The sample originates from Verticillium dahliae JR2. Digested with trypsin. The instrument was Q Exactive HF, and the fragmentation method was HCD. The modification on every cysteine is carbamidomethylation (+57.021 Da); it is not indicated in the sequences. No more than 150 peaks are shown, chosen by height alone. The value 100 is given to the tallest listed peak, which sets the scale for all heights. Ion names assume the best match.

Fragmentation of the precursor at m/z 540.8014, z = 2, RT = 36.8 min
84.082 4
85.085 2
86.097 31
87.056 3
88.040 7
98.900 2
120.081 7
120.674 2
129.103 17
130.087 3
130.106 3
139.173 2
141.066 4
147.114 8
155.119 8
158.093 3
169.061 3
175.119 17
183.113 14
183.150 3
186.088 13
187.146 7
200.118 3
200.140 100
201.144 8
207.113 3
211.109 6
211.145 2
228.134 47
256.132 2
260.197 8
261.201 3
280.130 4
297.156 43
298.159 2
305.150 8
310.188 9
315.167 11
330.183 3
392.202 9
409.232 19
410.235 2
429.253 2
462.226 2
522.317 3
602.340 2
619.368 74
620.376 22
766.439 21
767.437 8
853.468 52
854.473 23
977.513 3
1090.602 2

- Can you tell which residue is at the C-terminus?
  R, that is, arginine.

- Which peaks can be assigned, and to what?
  - immonium L/I, 86.097
- a_1, 87.056
- immonium F, 120.081
- y_1-NH3, 158.093
- y_1, 175.119
- int PL-CO, 183.150
- a_2, 200.140
- a_2 iso1, 201.144
- b_2-NH3, 211.109
- int PL, 211.145
- b_2, 228.134
- b_3-H2O, 297.156
- b_3-H2O iso1, 298.159
- y_5 2+, 310.188
- b_3, 315.167
- y_3-NH3, 392.202
- y_3, 409.232
- y_3 iso1, 410.235
- y_4, 522.317
- y_5-NH3, 602.340
- y_5, 619.368
- y_5 iso1, 620.376
- y_6, 766.439
- y_6 iso1, 767.437
- y_7, 853.468
- y_7 iso1, 854.473

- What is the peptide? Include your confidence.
  NLSFPLPHR
Reliability: almost certain

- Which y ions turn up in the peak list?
  y1, y3, y4, y5, y6 and y7.

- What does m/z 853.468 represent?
  The peak at m/z 853.468 is y_7: the last 7 residues (SFPLPHR), charge 1+.

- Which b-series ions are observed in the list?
  b2 and b3.

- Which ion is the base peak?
  The ion a_2 accounts for m/z 200.140: the first 2 residues (NL), charge 1+, minus CO.